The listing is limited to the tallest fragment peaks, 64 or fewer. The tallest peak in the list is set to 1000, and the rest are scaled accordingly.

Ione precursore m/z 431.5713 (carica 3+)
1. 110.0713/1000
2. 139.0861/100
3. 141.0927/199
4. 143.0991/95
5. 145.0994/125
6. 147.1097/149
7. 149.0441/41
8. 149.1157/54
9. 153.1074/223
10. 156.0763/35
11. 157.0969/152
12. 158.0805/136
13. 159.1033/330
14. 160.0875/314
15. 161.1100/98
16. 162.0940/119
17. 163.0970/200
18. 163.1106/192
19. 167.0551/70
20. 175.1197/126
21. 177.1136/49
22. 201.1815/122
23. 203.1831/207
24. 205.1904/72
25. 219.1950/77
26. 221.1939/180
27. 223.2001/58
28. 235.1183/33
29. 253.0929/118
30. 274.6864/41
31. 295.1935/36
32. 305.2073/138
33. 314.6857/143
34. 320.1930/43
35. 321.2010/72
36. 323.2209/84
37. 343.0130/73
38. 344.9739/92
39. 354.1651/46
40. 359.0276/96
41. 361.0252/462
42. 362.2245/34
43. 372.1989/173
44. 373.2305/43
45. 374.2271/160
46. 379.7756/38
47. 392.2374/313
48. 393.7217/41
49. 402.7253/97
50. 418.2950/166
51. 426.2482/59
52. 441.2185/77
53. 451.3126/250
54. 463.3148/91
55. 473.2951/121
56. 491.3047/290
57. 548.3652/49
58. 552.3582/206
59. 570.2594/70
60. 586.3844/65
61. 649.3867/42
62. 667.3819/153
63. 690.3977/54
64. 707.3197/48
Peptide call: [+304.2054]-LPAHEHER
Assignment confidence: 65%
Measured neutral mass: 1291.692 Da
Peak annotations: 110.0713 immonium H; 175.1197 y1+; 354.1651 y5++; 362.2245 b4++; 418.2950 b1+; 441.2185 y3+; 570.2594 y4+; 586.3844 b3+; 707.3197 y5+

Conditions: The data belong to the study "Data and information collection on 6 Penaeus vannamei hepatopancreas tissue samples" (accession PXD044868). This sample is of Penaeus vannamei origin. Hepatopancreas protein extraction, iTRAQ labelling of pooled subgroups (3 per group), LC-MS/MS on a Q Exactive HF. Cleaved with trypsin. Spectra were acquired on Q Exactive HF.